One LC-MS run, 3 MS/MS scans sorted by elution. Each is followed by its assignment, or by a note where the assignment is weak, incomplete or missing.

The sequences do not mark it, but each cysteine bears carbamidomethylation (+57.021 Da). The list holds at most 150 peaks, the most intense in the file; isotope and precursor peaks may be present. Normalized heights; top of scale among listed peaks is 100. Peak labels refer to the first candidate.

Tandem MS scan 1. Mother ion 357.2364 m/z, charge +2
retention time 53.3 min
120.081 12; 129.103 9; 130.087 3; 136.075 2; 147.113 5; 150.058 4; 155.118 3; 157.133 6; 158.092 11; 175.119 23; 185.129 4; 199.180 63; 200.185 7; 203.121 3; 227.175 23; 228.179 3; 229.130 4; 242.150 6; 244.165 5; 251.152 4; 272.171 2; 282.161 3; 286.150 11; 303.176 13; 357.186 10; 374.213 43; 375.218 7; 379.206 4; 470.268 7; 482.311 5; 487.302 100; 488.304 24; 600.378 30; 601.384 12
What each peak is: 175.12 y1, 303.18 y3, 374.21 y4, 487.30 y5, 600.38 y6, 227.18 b2, 158.09 y1-NH3, 229.13 y2-NH3, 286.15 y3-NH3, 470.27 y5-NH3, 199.18 a2, 157.13 int(LA-CO), 185.13 int(LA), 242.15 int(LAG), 200.19 a2 M+1, 228.18 b2 M+1, 375.22 y4 M+1, 488.30 y5 M+1, 601.38 y6 M+1
Suggested sequence: ILLAGAR, fairly high
PTMs: none
Theoretical neutral mass: 712.4596 Da
Residues the ladder does not order: G5-A6

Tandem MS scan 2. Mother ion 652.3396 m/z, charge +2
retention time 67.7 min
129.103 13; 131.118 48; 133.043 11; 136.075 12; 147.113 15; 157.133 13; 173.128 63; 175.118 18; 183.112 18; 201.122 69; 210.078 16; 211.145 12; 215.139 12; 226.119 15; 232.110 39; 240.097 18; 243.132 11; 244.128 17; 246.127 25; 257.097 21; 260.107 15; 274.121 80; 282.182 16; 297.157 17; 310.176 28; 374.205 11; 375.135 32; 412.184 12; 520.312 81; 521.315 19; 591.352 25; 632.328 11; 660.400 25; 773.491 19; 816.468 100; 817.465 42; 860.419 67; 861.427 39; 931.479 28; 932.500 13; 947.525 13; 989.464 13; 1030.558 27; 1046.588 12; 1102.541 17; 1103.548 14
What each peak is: no assignments
Suggested sequence: unassigned

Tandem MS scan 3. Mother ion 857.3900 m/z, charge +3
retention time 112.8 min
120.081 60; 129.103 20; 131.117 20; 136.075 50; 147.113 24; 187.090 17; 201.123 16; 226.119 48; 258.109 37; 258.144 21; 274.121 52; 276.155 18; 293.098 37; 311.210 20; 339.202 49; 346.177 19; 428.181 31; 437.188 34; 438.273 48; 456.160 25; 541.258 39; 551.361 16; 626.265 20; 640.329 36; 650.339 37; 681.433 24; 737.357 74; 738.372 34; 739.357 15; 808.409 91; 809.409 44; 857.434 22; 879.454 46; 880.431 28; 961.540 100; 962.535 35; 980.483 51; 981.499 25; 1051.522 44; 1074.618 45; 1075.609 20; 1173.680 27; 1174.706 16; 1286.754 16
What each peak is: no assignments
Suggested sequence: no peptide assigned

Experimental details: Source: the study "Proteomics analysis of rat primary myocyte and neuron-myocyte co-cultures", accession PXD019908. Species of origin: Rattus norvegicus. Cell lysates run briefly into SDS-PAGE, in-gel reduction, alkylation and trypsin digestion; nanoLC on 50 cm C18 column with 2 h gradient, Q Exactive label-free DDA. Recorded for this sample: material: neonatal cardiomyocyte and sympathetic neuron co-culture cells; treatment: co-culture with sympathetic stellate neurons. Proteolytic enzyme: trypsin. Instrument | Q Exactive.